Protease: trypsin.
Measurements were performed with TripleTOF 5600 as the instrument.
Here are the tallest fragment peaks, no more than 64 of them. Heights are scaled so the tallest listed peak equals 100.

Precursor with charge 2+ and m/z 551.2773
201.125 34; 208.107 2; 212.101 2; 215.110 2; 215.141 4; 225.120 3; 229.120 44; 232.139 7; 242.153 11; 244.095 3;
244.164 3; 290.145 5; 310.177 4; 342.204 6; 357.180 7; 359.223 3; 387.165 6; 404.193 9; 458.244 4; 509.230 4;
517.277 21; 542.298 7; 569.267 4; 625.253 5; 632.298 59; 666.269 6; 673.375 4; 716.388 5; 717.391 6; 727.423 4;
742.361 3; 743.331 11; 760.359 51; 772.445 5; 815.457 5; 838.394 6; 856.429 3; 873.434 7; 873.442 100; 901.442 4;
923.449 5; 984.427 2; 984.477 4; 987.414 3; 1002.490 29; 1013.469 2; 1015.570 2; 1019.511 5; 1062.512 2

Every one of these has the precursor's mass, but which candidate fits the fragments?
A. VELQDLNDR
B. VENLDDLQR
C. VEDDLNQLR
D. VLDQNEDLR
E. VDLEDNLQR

A (VELQDLNDR).

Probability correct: 99%
Fragment ions: a2 = 201.125, b2 = 229.120, QD internal = 244.095, y2 = 290.145, b3 = 342.204, LQD internal = 357.180, y3-NH3 = 387.165, y3 = 404.193, y4 = 517.277, y5 = 632.298, y6-H2O = 742.361, y6-NH3 = 743.331, y6 = 760.359, y7-NH3 = 856.429, y7 = 873.442, y8-H2O = 984.477, y8 = 1002.490